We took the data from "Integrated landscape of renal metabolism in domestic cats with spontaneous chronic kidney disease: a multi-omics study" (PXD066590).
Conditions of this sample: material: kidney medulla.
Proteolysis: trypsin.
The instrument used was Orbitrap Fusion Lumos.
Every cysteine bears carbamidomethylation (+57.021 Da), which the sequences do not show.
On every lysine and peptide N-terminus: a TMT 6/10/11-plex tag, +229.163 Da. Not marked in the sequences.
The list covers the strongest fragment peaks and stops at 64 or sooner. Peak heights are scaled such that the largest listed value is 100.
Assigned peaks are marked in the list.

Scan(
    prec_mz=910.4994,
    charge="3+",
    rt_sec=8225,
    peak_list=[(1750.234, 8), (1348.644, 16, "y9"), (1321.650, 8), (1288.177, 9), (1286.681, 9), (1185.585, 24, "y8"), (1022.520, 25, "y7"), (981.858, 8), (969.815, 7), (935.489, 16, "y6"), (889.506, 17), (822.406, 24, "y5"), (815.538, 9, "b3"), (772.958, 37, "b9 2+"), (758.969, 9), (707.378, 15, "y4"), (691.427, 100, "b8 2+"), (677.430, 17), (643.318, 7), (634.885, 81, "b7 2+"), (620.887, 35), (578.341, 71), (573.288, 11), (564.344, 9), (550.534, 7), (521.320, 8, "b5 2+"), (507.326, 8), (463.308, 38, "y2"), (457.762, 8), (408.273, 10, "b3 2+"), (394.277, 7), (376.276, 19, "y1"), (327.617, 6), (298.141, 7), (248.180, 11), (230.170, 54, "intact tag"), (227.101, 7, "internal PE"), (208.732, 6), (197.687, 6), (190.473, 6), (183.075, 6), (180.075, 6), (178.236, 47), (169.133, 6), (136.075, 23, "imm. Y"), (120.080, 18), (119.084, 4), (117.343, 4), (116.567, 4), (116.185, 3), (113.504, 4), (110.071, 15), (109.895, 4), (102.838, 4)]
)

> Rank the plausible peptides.
- DLKPENLLYYSLDEDSK 99%

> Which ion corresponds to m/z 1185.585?
The annotation at m/z 1185.585 is y8, which stands for the last 8 residues (YSLDEDSK), charge 1+.